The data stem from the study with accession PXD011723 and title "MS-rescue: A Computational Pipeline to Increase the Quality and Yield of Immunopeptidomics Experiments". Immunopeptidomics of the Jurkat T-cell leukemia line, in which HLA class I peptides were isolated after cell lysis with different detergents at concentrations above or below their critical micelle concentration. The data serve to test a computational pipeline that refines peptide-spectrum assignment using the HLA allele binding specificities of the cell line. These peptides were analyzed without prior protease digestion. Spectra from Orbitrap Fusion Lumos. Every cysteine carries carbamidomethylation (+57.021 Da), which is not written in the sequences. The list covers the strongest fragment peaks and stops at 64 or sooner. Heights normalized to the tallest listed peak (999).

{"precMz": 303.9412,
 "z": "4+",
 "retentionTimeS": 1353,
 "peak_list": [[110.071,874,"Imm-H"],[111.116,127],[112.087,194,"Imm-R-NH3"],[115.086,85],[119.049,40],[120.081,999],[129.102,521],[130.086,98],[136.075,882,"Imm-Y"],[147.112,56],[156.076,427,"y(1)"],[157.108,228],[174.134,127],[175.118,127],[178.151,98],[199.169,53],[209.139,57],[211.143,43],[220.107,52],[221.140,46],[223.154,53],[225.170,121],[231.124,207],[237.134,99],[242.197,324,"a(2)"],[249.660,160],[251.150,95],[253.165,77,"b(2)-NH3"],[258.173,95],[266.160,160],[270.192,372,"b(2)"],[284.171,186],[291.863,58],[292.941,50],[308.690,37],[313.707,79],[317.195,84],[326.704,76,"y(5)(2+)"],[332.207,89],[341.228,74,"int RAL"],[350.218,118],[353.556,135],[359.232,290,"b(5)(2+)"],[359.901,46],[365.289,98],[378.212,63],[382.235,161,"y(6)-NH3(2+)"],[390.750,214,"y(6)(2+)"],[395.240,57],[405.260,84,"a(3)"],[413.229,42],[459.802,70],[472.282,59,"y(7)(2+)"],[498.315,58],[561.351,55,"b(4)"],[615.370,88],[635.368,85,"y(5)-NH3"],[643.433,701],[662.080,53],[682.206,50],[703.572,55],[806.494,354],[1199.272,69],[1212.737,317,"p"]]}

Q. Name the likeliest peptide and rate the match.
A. RLYKRALRH
How sure: 0.99